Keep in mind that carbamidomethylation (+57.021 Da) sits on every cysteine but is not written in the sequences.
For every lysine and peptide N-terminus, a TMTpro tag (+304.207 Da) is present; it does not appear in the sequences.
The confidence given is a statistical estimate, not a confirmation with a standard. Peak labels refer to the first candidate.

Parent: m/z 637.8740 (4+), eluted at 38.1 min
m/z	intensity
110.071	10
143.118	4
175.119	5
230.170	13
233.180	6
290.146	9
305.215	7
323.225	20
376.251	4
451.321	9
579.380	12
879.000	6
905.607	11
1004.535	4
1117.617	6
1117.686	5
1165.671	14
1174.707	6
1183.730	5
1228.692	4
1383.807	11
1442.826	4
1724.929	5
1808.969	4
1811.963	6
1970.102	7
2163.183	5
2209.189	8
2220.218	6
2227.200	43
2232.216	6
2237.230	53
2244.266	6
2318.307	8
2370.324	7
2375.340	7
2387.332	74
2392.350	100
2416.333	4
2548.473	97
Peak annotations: 305.215 intact tag, 451.321 y1, 579.380 y3, 1165.671 b5, 1183.730 y6, 1383.807 y8, 1724.929 y11, 1811.963 y12, 1970.102 b10, 2548.473 precursor
Match: KSPEN[Deamidated]AEGKDGAK
Confidence: likely
Next best: nothing close
Measured neutral mass: 2547.467 Da

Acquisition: Biological source: Rattus norvegicus. Sample details: material: hippocampus; time: young adult (8 weeks old at start); tmt mix: ethanol gavage and water gavage rats; fraction: 3. Peptides were produced with trypsin as the protease. The instrument was Q Exactive HF.